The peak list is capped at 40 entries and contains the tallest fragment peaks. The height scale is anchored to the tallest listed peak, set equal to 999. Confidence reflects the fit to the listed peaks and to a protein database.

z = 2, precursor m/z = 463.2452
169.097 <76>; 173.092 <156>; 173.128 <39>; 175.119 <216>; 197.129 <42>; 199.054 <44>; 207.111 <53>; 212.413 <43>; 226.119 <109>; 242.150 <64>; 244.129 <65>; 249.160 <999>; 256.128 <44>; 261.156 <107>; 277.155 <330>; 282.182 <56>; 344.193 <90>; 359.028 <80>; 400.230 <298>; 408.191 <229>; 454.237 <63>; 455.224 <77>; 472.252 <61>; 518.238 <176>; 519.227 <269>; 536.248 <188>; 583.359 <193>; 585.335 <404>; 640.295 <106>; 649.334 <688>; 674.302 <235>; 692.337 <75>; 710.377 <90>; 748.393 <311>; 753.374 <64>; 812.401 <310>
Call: IYIQM(+15.99)NK (0.99)
Modifications: oxidation on M5 | Molecular formula: C41H68N10O12S | Monoisotopic mass: 924.4739 Da | Mass error: +2.1 ppm | Explained intensity: 63% | Protein match: Clathrin heavy chain (CHC, B8C8U9) | Residues: 883-889 | Order not fixed by the main ion series: N6-K7
Identified fragments:
261.156: y2+
408.191: y3+
536.248: y4+
649.334: y5+
812.401: y6+
277.155: b2+
244.129: y2-NH3+
344.193: y3-CH4SO+
472.252: y4-CH4SO+
518.238: y4-H2O+
519.227: y4-NH3+
585.335: y5-CH4SO+
249.160: a2+
454.237: parent-H2O++
242.150: internal IQ

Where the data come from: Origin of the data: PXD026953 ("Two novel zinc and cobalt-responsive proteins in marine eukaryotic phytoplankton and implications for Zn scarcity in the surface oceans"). Recorded for this sample: organism: Thalassiosira pseudonana; strain: CCMP1335; material: whole cells; treatment: cobalt added (no zinc); time: log phase; medium: EDTA-buffered trace metal seawater medium. For digestion, trypsin was used. Measured on Q Exactive.